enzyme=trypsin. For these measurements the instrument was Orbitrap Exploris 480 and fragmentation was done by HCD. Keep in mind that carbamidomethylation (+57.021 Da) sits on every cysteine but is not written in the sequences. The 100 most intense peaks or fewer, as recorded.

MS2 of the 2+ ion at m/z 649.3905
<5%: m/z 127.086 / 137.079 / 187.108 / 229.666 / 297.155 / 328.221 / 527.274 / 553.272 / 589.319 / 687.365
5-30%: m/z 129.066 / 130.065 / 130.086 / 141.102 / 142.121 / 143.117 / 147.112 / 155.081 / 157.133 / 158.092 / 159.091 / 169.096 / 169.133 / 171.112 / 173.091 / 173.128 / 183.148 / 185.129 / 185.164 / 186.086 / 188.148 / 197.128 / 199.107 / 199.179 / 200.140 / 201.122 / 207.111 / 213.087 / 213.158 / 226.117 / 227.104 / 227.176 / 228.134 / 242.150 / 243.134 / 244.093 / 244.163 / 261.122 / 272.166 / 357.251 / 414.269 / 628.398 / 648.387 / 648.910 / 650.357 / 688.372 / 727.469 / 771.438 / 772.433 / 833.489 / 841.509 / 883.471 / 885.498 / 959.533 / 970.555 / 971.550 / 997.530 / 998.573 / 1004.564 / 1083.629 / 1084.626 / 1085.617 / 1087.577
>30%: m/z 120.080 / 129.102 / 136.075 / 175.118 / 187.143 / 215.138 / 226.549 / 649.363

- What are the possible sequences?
  TILENVTLGPIK (confidence 0.99)

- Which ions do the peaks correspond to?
  129.102  y1-H2O
130.086  y1-NH3
147.112  y1
187.143  a2
188.148  a2 M+1
197.128  b2-H2O
215.138  b2
328.221  b3
357.251  y3
414.269  y4
628.398  y6
727.469  y7
841.509  y8
970.555  y9
971.550  y9 M+1
1083.629  y10
1084.626  y10 M+1

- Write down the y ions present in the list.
  y1, y3, y4, y6, y7, y8, y9 and y10.

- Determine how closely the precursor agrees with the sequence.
  A theoretical m/z of 649.3899 puts the error at +0.9 ppm.

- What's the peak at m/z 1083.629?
  m/z 1083.629 = y10; the last 10 residues (LENVTLGPIK), charge 1+.